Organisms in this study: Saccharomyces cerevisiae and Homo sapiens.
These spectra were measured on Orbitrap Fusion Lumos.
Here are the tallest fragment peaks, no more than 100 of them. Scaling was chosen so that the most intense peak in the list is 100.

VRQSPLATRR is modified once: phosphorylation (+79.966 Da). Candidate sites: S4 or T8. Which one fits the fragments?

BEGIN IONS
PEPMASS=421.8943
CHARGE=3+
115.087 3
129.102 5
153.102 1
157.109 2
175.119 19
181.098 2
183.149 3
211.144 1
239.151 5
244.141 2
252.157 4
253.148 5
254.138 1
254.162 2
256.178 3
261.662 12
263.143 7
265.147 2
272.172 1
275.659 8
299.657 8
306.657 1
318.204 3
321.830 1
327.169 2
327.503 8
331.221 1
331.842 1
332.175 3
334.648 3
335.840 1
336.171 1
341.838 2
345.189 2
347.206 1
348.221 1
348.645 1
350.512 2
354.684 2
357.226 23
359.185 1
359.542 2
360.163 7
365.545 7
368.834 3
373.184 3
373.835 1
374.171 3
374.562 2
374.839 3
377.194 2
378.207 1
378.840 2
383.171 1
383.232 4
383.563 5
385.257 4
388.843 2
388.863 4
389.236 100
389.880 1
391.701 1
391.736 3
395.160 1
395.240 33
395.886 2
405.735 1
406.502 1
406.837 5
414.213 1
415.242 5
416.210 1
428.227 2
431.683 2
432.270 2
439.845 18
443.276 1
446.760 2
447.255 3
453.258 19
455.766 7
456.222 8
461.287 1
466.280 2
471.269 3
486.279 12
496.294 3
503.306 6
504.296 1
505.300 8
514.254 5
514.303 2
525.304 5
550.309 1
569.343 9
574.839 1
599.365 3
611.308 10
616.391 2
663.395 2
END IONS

The modification is assigned to S4: VRQS(ph)PLATRR. S4 fits y4²⁺ at 252.157, y6²⁺ at 357.226 and y4 at 503.306; the alternative, T8, fails to.

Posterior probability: 99%
Fragment matches: [(157.11, "y1-H2O"), (175.12, "y1"), (183.15, "int. PL-CO"), (211.14, "int. PL"), (239.15, "b2-NH3"), (252.16, "y4²⁺"), (256.18, "b2"), (275.66, "b5-H3PO4²⁺"), (331.22, "y2"), (348.22, "y6-H2O²⁺"), (357.23, "y6²⁺"), (383.23, "int. PLAT"), (389.24, "precursor-H3PO4³⁺"), (391.74, "y7-H3PO4²⁺"), (415.24, "y3-NH3"), (432.27, "y3"), (453.26, "b4-H3PO4"), (455.77, "y8-H3PO4²⁺"), (486.28, "y4-NH3"), (496.29, "b9-H3PO4²⁺"), (503.31, "y4"), (550.31, "b5-H3PO4"), (599.37, "y5-NH3"), (616.39, "y5"), (663.40, "b6-H3PO4")]